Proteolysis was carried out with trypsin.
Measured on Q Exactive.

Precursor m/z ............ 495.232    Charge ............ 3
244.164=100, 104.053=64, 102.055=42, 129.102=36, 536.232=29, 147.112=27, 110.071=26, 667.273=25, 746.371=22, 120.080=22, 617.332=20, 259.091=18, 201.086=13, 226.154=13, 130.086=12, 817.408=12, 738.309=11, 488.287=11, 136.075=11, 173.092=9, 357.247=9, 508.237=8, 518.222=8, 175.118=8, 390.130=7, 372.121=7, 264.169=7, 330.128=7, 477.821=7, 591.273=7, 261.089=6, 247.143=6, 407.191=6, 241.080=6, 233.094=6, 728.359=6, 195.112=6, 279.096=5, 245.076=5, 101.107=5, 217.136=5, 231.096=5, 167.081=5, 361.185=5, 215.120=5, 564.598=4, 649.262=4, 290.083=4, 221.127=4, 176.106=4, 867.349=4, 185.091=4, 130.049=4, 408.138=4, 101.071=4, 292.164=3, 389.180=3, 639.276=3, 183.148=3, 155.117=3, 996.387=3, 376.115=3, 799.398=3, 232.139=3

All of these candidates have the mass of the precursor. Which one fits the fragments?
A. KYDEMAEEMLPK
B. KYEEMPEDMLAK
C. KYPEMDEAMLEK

KYDEMAEEMLPK, option A.

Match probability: 0.99
Explained peaks:
244.164: y2
104.053: imm(M)
102.055: imm(E)
129.102: y1-H2O
536.232: b4
147.112: y1
667.273: b5
746.371: y6
617.332: y5
259.091: int(EE)
201.086: int(AE)
226.154: y2-H2O
130.086: y1-NH3
817.408: y7
738.309: b6
488.287: y4
136.075: imm(Y)
173.092: int(AE-CO)
357.247: y3
508.237: a4
518.222: b4-H2O
390.130: int(EEM)
372.121: int(EEM-H2O)
264.169: a2
330.128: int(AEE)
261.089: int(EM)
407.191: b3
241.080: int(EE-H2O)
233.094: int(EM-CO)
728.359: y6-H2O
279.096: int(YD)
245.076: int(DE)
101.107: a1
231.096: int(EE-CO)
649.262: b5-H2O
867.349: b7
408.138: int(YDE)
292.164: b2
389.180: b3-H2O
639.276: a5
996.387: b8
376.115: int(DEM)
799.398: y7-H2O